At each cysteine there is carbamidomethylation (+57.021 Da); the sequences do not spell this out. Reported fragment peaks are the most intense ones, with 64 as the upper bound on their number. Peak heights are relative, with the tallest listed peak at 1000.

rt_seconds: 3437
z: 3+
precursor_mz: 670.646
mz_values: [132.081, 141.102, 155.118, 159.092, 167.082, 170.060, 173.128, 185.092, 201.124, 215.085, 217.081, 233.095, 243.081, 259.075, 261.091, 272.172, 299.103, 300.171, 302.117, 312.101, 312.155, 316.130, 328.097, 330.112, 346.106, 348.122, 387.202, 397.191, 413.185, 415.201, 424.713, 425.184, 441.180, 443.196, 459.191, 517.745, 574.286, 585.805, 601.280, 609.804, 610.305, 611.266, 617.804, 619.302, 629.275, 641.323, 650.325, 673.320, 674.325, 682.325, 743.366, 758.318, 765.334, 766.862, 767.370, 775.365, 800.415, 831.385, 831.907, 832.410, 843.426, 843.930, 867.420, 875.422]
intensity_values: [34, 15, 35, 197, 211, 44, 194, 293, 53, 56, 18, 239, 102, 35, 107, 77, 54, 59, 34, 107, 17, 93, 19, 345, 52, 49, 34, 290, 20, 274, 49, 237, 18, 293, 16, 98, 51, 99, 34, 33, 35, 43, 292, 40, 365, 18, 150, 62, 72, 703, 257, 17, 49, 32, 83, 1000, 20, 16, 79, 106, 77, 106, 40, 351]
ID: EMSLWESLGESWM[Oxidation]RPR (confident, 99%)
Modified residues: oxidation on M13
Calculated monoisotopic mass: 2008.9135 Da
Matched intensity: 71%
Backbone bonds with an ion: 9 of 15
Source protein: Epidermal growth factor receptor kinase substrate 8-like protein 2 (EPS8L2, Q9H6S3)
Location: 388-403
Protein's organism: Homo sapiens
Observed mass: 2008.916 Da
Residues the ladder does not order: E1-M2, G9-E10, S11-R14, P15-R16
Matched peaks:
| m/z | ion |
|---|---|
| 775.365 | y12^2+ |
| 682.325 | y11^2+ |
| 629.275 | b5-H2O |
| 875.422 | y14^2+ |
| 330.112 | b3-H2O |
| 443.196 | b4-H2O |
| 617.804 | y10^2+ |
| 743.366 | y12-CH4SO^2+ |
| 233.095 | a2 |
| 159.092 | immonium W |
| 173.128 | int. SL-CO |
| 650.325 | y11-CH4SO^2+ |
| 261.091 | b2 |
| 843.930 | y14-CH4SO^2+ isotope |
| 832.410 | y13^2+ isotope |
| 243.081 | b2-H2O |
| 585.805 | y10-CH4SO^2+ |
| 517.745 | y8^2+ |
| 316.130 | int. WE |
| 831.907 | y13^2+ |
| 843.426 | y14-CH4SO^2+ |
| 272.172 | y2 |
| 673.320 | y11-H2O^2+ |
| 300.171 | int. LW |
| 201.124 | int. SL |
| 574.286 | y9^2+ |
| 348.122 | b3 |
| 424.713 | y6^2+ |
| 387.202 | int. SLW |
| 217.081 | int. ES |
| 758.318 | b6-H2O |
| 831.385 | y6-NH3 |

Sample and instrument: The analysed material came from Homo sapiens. Digestion enzyme: trypsin. Frag. method: HCD.